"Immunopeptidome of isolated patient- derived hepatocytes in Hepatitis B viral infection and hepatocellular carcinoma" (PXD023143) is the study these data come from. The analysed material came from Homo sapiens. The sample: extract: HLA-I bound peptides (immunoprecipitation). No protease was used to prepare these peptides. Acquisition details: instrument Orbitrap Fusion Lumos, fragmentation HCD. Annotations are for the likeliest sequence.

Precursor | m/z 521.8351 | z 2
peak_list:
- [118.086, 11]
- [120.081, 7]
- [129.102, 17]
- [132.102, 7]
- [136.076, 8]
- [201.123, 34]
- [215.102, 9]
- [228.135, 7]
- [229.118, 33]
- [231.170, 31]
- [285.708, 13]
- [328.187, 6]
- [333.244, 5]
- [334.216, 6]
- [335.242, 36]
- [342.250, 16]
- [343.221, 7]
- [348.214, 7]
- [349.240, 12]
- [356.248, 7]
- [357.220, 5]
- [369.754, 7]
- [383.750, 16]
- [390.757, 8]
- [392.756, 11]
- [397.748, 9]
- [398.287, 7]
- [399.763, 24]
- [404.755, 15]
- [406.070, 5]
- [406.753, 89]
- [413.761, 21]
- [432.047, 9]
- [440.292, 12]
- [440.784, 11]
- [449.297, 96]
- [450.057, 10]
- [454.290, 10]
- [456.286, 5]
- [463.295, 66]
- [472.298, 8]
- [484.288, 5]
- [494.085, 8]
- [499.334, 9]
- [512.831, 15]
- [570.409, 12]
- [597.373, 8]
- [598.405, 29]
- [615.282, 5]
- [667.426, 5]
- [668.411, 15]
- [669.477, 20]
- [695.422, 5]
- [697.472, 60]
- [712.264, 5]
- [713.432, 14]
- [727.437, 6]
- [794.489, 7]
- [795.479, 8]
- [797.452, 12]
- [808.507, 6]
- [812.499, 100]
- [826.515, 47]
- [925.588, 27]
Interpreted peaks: 118.086 y1, 231.170 y2, 398.287 b3, 499.334 b4, 598.405 b5, 697.472 b6, 349.240 b6^2, 812.499 b7, 406.753 b7^2, 925.588 b8, 463.295 b8^2, 328.187 y3-H2O, 794.489 b7-H2O, 795.479 b7-NH3, 397.748 b7-H2O^2, 454.290 b8-H2O^2, 570.409 a5, 669.477 a6, 512.831 prec-H2O^2, 201.123 internal-TV, 215.102 internal-VD, 229.118 internal-DL
ID: RIKTVVDLV
Confidence in the match: near certain
Alternatives: nothing close
PTMs: none | Calculated monoisotopic mass: 1041.6546 Da | Precursor mass error: +1.0 ppm | Protein match: DNA repair protein RAD51 homolog 4 (RAD51D, O75771) | Taxon: Homo sapiens | Precursor neutral mass: 1041.656 Da | Order taken from the database: R1-K3
Probable co-eluting peptide: RVLDLAEQV [z=2] - 484.288 b4, 597.373 b5, 668.411 b6, 797.452 b7